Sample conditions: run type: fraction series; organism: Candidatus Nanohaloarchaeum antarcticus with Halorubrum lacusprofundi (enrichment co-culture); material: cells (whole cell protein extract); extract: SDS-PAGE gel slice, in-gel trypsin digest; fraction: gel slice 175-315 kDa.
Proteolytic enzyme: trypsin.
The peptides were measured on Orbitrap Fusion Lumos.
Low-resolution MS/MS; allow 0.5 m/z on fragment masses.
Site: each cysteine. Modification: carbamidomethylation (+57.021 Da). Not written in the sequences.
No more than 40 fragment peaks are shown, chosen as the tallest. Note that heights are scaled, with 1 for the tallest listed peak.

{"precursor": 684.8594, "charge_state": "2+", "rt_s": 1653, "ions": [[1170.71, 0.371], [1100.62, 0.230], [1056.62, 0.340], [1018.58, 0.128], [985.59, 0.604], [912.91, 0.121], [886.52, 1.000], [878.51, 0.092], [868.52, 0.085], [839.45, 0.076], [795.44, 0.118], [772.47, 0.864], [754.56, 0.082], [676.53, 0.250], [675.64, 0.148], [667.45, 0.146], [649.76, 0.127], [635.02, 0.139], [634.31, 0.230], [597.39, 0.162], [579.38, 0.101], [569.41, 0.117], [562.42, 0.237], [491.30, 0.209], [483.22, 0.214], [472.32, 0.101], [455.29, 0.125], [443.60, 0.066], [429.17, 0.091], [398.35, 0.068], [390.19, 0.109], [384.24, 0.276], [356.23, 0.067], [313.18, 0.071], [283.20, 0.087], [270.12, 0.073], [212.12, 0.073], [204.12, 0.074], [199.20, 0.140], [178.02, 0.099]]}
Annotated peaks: y2 204.12, y4 390.19, y5 491.30, y6 562.42, y8 772.47, y9 886.52, y9^2 443.60, y10 985.59, y11 1056.62, y12 1170.71, y13^2 634.31, b2 199.20, b3 313.18, b4 384.24, b5 483.22, b6 597.39, b9 878.51, y8-H2O 754.56, y9-H2O 868.52, b6-H2O 579.38, b11-H2O 1018.58, a4 356.23, a5 455.29, a6 569.41
Plausible peptides:
  TPNAVNPLATGEGK: 99%
Elemental formula: C58H97N17O21
Calculated mass: 1367.7045 Da
Error: -0.2 ppm
Explained intensity: 75%
Cleavages seen: 10 of 13
Observed mass: 1367.704 Da